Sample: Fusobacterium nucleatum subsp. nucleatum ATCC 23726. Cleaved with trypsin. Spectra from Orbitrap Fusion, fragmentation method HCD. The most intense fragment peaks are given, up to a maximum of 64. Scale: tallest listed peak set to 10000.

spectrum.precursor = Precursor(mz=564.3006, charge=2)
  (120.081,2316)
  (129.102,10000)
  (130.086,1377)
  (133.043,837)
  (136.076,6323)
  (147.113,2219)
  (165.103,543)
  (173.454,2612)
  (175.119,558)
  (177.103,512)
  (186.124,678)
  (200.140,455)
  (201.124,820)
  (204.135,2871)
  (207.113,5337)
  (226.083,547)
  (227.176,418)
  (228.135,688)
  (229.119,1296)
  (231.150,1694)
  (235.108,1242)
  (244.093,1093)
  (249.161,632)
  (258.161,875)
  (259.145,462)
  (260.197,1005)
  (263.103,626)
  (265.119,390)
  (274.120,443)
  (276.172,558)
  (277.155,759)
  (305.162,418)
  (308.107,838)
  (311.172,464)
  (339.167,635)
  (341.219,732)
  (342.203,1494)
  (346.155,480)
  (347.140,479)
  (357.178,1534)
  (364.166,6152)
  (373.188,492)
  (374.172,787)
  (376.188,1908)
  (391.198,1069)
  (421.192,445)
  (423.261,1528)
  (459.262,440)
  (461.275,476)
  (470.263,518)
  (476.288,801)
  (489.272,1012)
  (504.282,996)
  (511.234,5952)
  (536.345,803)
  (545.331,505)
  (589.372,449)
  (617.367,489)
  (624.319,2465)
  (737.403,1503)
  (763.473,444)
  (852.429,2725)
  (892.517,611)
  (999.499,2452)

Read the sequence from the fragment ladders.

With m/z 564.3006 and charge 2+, the precursor has a neutral mass of 1126.587 Da.

Starting from water plus a proton (19.018), the y series reads from the C-terminus:
y1 147.113: +128.095 = K
y2 204.135: +57.022 = G
y3 364.166: +160.031 = C(+57.02)
y4 511.234: +147.068 = F
y5 624.319: +113.085 = L/I
y6 737.403: +113.084 = L/I
y7 852.429: +115.026 = D
y8 999.499: +147.070 = F
Gap from the last y ion to MH+: 128.09 = K

b ions: N-terminus first, starting mass one proton (1.007):
b2 276.172: +275.165 = possibly F + K
b3 391.198: +115.026 = D
b4 504.282: +113.084 = L/I
b5 617.367: +113.085 = L/I

Sequence matched: KFDIIFC(+57.02)GK (theoretical mass 1126.585 Da). The mass differences alone cannot distinguish L from I.

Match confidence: 99%
Ions assigned:
120.081  F immonium
129.102  y1-H2O
130.086  y1-NH3
133.043  C(cam) immonium
147.113  y1
186.124  y2-H2O
204.135  y2
258.161  b2-H2O
259.145  b2-NH3
276.172  b2
342.203  int(DII)
346.155  y3-H2O
347.140  y3-NH3
364.166  y3
373.188  b3-H2O
374.172  b3-NH3
376.188  int(FDI)
391.198  b3
421.192  int(IFC(+57.02))
476.288  a4
489.272  int(FDII)
504.282  b4
511.234  y4
589.372  a5
617.367  b5
624.319  y5
737.403  y6
852.429  y7
999.499  y8